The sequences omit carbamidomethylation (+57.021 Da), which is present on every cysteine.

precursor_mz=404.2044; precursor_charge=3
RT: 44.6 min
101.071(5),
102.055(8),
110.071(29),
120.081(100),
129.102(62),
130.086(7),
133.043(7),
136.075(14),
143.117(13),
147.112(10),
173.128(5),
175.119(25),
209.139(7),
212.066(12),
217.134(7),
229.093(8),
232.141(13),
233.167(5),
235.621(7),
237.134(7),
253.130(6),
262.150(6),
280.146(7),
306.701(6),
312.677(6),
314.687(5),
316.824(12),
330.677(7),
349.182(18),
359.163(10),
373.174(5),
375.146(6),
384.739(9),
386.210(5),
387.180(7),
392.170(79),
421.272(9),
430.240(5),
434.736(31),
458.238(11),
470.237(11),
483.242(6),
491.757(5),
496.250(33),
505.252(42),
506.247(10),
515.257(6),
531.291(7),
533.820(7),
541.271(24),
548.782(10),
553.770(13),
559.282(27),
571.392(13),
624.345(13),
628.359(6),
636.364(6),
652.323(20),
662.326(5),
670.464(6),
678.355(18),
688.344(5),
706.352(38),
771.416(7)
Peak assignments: 120.081 (imm. F), 392.170 (y3), 505.252 (y4), 706.352 (b6), 559.282 (b5), 175.119 (y1), 541.271 (b5-H2O), 652.323 (y5), 678.355 (a6), 553.770 (y9-NH3++), 232.141 (y2), 458.238 (b4), 359.163 (b3), 280.146 (b5++), 133.043 (imm. C(cam)), 531.291 (a5), 375.146 (y3-NH3), 253.130 (y4++), 430.240 (a4), 688.344 (b6-H2O)
Possible sequences: {"SRDVTFICGR": "almost certain"}
Matched intensity: 50%
Bonds covered: 7 of 9
Residues the ladder does not order: S1-D3

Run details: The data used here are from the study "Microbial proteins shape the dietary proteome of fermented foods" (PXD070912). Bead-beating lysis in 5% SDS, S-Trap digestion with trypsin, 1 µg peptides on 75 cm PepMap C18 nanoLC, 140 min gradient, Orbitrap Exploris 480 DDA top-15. Sample details: material: tempeh; extract: SDS lysate, S-Trap tryptic peptides. The protease used was trypsin. Data were collected with HCD fragmentation on Orbitrap Exploris 480.